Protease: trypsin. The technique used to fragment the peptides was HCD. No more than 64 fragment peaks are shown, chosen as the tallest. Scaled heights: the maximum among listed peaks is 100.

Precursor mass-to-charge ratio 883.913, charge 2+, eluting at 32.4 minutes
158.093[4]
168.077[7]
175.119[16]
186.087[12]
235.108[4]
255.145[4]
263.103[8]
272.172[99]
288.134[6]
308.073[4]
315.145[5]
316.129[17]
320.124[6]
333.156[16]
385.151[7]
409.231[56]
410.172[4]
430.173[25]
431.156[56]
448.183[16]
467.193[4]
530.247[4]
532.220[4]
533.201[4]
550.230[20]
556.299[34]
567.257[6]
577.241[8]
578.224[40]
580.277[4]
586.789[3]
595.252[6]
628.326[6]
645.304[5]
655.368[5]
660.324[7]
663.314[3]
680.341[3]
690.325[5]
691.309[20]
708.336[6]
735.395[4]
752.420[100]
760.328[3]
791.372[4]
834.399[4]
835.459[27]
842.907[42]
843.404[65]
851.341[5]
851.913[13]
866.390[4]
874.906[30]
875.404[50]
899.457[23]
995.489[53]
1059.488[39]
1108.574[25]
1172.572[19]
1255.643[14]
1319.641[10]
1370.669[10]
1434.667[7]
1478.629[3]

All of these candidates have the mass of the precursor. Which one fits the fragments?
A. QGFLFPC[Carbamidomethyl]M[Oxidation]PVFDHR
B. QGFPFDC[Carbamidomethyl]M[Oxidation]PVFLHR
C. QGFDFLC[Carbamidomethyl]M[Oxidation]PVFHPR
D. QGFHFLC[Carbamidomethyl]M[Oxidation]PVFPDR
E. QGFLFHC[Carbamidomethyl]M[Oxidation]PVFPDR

C, namely QGFDFLC[Carbamidomethyl]M[Oxidation]PVFHPR. Count of matched b and y ions: 5 for A, 5 for B, 20 for C, 5 for D and 5 for E.

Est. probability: 99%
Assigned peaks: {"y1": 175.119, "y2": 272.172, "y3": 409.231, "y4": 556.299, "y5": 655.368, "y6": 752.420, "y7": 899.457, "y8": 1059.488, "y8^2": 530.247, "y9": 1172.572, "y9^2": 586.789, "y10": 1319.641, "y10^2": 660.324, "y11": 1434.667, "y12^2": 791.372, "b2": 186.087, "b3": 333.156, "b4": 448.183, "b5": 595.252, "b6": 708.336, "y2-NH3": 255.145, "y6-NH3": 735.395, "y7-CH4SO": 835.459, "y8-CH4SO": 995.489, "y9-CH4SO": 1108.574, "y10-CH4SO": 1255.643, "y10-CH4SO^2": 628.326, "y11-CH4SO": 1370.669, "b2-H2O": 168.077, "b3-H2O": 315.145, "b3-NH3": 316.129, "b4-H2O": 430.173, "b4-NH3": 431.156, "b5-H2O": 577.241, "b5-NH3": 578.224, "b6-H2O": 690.325, "b6-NH3": 691.309, "b7-NH3": 851.341, "b12-NH3": 1478.629, "a2": 158.093, "a5": 567.257, "a6": 680.341, "p-CH4SO^2": 851.913, "p-H2O^2": 874.906, "p-NH3^2": 875.404, "internal FD-CO": 235.108, "internal FD": 263.103, "internal C[Carbamidomethyl]M[Oxidation]": 308.073, "internal GFD": 320.124, "internal FDF": 410.172, "internal GFDF": 467.193}